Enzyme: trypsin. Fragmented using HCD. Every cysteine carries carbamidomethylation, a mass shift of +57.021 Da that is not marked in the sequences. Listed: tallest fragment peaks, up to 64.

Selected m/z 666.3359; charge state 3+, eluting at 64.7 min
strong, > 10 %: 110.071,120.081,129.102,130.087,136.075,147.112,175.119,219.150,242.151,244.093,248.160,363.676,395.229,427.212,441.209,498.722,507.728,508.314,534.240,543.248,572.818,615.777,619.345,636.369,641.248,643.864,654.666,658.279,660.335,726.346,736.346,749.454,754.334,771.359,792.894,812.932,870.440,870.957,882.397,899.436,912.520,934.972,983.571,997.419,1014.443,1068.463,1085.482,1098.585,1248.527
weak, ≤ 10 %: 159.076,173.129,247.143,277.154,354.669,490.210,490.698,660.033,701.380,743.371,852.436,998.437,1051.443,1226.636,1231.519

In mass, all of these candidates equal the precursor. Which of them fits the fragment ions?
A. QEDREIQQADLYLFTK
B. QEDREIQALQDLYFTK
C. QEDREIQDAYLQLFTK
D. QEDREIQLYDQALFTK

Best fit: C

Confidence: 99%
Assigned peaks: 120.081 is imm(F) | 129.102 is y1-H2O | 130.087 is y1-NH3 | 136.075 is imm(Y) | 147.112 is y1 | 242.151 is internal IQ | 244.093 is internal QD | 248.160 is y2 | 277.154 is internal YL | 395.229 is y3 | 441.209 is b7-H2O^2 | 498.722 is b8-H2O^2 | 507.728 is b8^2 | 508.314 is y4 | 534.240 is b9-H2O^2 | 543.248 is b9^2 | 615.777 is b10-H2O^2 | 619.345 is y5-NH3 | 636.369 is y5 | 641.248 is b5-NH3 | 658.279 is b5 | 660.335 is precursor-H2O^3 | 736.346 is b12-H2O^2 | 743.371 is a6 | 749.454 is y6 | 754.334 is b6-NH3 | 771.359 is b6 | 792.894 is b13-H2O^2 | 812.932 is y13^2 | 870.440 is y14^2 | 882.397 is b7-NH3 | 899.436 is b7 | 912.520 is y7 | 934.972 is y15^2 | 983.571 is y8 | 997.419 is b8-NH3 | 1014.443 is b8 | 1068.463 is b9-NH3 | 1085.482 is b9 | 1098.585 is y9 | 1226.636 is y10 | 1231.519 is b10-NH3 | 1248.527 is b10